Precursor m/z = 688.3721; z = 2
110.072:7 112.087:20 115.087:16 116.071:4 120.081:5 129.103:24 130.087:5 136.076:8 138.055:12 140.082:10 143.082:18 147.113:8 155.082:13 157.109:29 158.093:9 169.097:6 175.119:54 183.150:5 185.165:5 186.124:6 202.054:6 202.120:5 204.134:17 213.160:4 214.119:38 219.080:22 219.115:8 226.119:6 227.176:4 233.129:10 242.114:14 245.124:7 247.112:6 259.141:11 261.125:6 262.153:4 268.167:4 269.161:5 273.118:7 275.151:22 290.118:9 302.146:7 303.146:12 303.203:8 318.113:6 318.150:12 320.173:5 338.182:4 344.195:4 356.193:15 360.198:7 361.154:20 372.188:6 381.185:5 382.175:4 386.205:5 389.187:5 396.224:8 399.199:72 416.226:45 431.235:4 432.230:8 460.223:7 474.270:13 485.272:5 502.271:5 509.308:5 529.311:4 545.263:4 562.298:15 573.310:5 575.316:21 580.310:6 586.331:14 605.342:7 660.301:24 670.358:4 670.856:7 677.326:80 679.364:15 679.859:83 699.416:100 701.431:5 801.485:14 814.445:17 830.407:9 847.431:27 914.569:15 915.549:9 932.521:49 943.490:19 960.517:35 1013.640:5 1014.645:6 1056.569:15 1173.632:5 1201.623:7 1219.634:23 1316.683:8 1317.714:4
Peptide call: RYLEDLGIPGSR - 99%
PTMs: none
Elemental formula: C60H98N18O19
Calculated monoisotopic mass: 1374.7256 Da
Bond coverage: 10 of 11
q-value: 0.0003
Species: Nitrospira moscoviensis
Measured neutral mass: 1374.730 Da
Order taken from the database: P9-G10
Explained peaks:
175.119  y1
262.153  y2
416.226  y4
529.311  y5
586.331  y6
699.416  y7
814.445  y8
943.490  y9
1056.569  y10
1219.634  y11
320.173  b2
562.298  b4
677.326  b5
847.431  b7
960.517  b8
1201.623  b11
157.109  y1-H2O
158.093  y1-NH3
245.124  y2-NH3
302.146  y3-NH3
399.199  y4-NH3
303.146  b2-NH3
660.301  b5-NH3
830.407  b7-NH3
932.521  a8
1173.632  a11
679.364  precursor-H2O^2
679.859  precursor-NH3^2
155.082  int PG
242.114  int PGS
268.167  int GIP
112.087  immonium R-NH3
136.076  immonium Y
Likely also present: AAAM[+15.9949]VLIITGNVGK, 2+, precursor 687.40. Ions: b2 143.082, y1 147.113, y2 204.134, b3 214.119, y3 303.203, b4 361.154, b5 460.223, y5 474.270, b6 573.310, y6 575.316, y8 801.485, y9 914.569, y10 1013.640

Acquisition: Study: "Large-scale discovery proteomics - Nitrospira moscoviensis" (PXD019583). The sample originates from Nitrospira moscoviensis. The sample: strain: M-1; genome: NZ_CP011801.1; material: cells; medium: NOB mineral salts medium with nitrite; setting: membrane bioreactor, steady state; extract: membrane protein fraction (DDM solubilised). Protease for the digest: trypsin. Recorded on Q Exactive.